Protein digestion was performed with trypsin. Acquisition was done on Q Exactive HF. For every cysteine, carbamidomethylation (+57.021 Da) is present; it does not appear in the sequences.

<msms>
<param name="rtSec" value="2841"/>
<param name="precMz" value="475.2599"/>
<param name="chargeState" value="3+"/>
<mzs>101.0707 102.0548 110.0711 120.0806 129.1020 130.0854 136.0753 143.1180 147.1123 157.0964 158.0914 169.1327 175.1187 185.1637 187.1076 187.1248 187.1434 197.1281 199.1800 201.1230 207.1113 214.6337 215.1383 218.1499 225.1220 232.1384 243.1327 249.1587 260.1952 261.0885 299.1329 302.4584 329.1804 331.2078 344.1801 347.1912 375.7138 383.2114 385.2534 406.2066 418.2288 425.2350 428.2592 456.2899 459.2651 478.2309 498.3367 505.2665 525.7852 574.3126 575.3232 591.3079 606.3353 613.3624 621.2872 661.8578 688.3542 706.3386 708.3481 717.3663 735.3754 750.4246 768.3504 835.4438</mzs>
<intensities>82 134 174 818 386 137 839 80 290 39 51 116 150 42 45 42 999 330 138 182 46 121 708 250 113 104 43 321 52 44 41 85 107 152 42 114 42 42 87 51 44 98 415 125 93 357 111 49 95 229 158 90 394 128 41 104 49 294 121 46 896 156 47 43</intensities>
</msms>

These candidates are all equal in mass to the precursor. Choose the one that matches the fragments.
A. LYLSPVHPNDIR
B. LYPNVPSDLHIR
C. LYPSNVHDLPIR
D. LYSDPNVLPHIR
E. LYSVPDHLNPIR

Select C (LYPSNVHDLPIR). b and y ions with a match: 2 for A, 3 for B, 9 for C, 2 for D and 3 for E.

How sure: confident
Matched peaks:
y1	175.12
y3	385.25
y4	498.34
y5	613.36
y6	750.42
y6(2+)	375.71
y9(2+)	525.79
y10(2+)	574.31
y10(3+)	383.21
b7(2+)	406.21
y1-NH3	158.09
a2	249.16
int. PSN	299.13
H immonium	110.07
Y immonium	136.08
Another precursor seems to contribute: TLEFQVGR (2+, m/z 475.26): b2 215.14, y2 232.14, y3 331.21, b3 344.18, y4 459.27, y5 606.34, y6 735.38